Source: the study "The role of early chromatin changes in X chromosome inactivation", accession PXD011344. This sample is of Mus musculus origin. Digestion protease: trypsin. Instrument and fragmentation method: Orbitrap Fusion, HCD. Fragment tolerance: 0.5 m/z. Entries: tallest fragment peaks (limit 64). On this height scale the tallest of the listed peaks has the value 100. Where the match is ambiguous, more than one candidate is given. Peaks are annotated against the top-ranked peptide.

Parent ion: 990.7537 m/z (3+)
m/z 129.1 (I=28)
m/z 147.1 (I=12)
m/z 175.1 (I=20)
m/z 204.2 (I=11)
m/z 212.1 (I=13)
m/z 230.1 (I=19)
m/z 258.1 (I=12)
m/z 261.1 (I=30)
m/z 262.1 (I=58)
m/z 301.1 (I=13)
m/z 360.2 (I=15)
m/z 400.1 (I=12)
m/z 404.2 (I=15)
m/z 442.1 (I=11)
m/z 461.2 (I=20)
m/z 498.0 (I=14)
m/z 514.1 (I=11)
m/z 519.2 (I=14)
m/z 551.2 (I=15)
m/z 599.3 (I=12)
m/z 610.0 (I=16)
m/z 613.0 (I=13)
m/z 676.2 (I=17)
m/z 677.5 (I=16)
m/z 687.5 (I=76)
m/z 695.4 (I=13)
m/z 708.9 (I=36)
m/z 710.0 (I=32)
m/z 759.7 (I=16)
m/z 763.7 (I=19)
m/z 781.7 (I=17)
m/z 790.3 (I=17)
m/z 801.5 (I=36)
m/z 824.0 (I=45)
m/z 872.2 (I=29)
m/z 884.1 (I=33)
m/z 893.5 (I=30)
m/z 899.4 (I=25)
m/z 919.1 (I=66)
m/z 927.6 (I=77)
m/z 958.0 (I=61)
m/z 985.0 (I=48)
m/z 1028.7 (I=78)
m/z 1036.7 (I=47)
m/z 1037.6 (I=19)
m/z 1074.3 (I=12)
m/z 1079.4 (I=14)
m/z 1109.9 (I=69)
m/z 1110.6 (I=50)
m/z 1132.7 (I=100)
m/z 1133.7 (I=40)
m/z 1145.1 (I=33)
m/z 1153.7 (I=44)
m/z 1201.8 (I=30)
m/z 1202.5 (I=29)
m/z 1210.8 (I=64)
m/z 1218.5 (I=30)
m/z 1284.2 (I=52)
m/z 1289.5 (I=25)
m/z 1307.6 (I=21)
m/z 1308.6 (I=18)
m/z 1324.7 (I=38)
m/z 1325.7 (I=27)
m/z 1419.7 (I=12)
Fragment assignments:
y19^2 1028.7
y17^2 or y8 927.6
y20^2 1109.9
y22^2 1210.8
y23^2 1284.2
y21^2 1153.7
y16^2 884.1
y11 1218.5
y2 261.1
y1-H2O 129.1
y12 1289.5
b2 175.1
y4 461.2
y7 790.3
y6 676.2
y11^2 610.0
b5 551.2
y3 360.2
b4 404.2
b3-H2O 258.1
y1 147.1
y9 1074.3
Candidate sequences:
1. SSTQM[+15.9949]NSYSDSGYQEAGSFHNSQTVNK - 99%
Formula: C121H180N36O50S
Monoisotopic mass: 2969.2370 Da
Bonds covered: 16 of 26
Protein's organism: Mus musculus
Precursor neutral mass: 2969.239 Da
Residues the ladder does not order: T3-Q4, S9-S11, G12-E15, G17-S18, F19-H20, S22-Q23